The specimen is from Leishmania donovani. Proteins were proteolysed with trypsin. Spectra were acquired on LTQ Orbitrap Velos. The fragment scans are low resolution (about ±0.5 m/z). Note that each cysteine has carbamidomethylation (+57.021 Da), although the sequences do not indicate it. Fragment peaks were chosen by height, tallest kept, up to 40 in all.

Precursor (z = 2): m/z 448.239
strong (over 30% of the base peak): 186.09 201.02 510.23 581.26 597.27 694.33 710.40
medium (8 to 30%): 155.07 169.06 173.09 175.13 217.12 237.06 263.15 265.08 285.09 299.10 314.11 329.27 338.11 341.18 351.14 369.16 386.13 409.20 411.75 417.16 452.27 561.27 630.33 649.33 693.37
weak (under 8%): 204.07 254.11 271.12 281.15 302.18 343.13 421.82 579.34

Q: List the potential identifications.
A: ANLSTAYR, 0.99

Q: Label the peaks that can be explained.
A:
* 175.13 = y1+
* 338.11 = y2+
* 409.20 = y3+
* 510.23 = y4+
* 597.27 = y5+
* 710.40 = y6+
* 186.09 = b2+
* 299.10 = b3+
* 386.13 = b4+
* 579.34 = y5-H2O+
* 169.06 = b2-NH3+
* 281.15 = b3-H2O+
* 369.16 = b4-NH3+
* 271.12 = a3+
* 693.37 = y6-NH3+ or a7+

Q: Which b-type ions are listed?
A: b2, b3 and b4.

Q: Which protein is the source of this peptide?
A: L-dopachrome isomerase (CGC20_10535, A0A504Y3K2), residues 18 to 25 (shared; other genes: 1).

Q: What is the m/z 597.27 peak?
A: The ion at m/z 597.27 is y5+, corresponding to the last 5 residues (STAYR), charge 1+.